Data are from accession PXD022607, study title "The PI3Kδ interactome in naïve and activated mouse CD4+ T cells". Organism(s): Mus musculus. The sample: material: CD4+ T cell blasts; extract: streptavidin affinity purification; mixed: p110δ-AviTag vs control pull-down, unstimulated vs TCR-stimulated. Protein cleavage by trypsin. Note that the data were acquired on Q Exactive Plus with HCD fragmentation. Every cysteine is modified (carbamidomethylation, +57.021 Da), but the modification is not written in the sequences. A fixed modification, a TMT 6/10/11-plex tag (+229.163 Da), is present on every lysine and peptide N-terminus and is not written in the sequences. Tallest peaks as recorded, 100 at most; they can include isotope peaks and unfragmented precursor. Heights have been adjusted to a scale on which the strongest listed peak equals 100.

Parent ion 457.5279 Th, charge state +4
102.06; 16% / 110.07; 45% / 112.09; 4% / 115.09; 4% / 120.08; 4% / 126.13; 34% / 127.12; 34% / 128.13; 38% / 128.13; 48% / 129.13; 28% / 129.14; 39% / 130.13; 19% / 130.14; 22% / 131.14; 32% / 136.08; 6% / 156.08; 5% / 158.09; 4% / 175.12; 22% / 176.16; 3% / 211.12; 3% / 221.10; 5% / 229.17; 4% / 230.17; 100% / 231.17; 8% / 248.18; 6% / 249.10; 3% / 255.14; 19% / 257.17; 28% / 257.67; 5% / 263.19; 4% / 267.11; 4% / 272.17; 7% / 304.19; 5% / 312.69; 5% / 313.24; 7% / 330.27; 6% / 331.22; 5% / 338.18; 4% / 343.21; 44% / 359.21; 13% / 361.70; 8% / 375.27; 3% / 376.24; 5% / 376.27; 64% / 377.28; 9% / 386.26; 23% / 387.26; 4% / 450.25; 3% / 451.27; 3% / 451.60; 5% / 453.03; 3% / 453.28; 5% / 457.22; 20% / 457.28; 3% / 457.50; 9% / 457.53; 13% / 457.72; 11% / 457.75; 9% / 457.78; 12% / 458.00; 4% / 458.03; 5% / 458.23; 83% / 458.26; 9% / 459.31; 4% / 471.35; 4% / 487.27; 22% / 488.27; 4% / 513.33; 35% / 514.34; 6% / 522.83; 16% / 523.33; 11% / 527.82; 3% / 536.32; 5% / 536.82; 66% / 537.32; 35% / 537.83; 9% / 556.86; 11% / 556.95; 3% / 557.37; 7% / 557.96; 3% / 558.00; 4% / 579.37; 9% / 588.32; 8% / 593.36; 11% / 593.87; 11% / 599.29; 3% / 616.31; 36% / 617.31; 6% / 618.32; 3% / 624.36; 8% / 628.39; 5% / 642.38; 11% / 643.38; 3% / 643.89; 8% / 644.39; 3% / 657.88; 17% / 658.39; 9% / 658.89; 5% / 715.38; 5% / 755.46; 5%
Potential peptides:
#1 EQEVKLEHK, 99%
Modifications: only the fixed ones; Error: -2.5 ppm; Cleavages seen: 8 of 8; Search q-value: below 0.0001; Measured neutral mass: 1826.082 Da; Order taken from the database: none
Fragment matches: y1 376.27, y2 513.33, y2++ 257.17, y3 642.38, y4 755.46, y5++ 556.86, b1 359.21, b2 487.27, b3 616.31, b4 715.38, b5++ 536.82, b6++ 593.36, b7++ 657.88, y3-H2O 624.36, y3-H2O++ 312.69, b3-NH3 599.29, b5-H2O++ 527.82, a1 331.22, a3 588.32, parent-H2O++++ 453.03, parent++++ 457.53, int. EH-H2O 249.10, int. EH 267.11, int. KL 471.35, imm(E) 102.06, imm(H) 110.07, tag ion 230.17, tag reporter 126.13, tag reporter 127.12, tag reporter 128.13, tag reporter 128.13, tag reporter 129.13, tag reporter 129.14, tag reporter 130.13, tag reporter 130.14, tag reporter 131.14, tag ion iso1 231.17, y2++ iso1 257.67, y1 iso1 377.28, parent-H2O++++ iso1 453.28, parent++++ iso1 457.78, parent++++ iso2 458.03, b2 iso1 488.27, y2 iso1 514.34, b5++ iso1 537.32, b5++ iso2 537.83, y5++ iso1 557.37, b6++ iso1 593.87, b3 iso1 617.31, b3 iso2 618.32, y3 iso1 643.38, b7++ iso1 658.39, b7++ iso2 658.89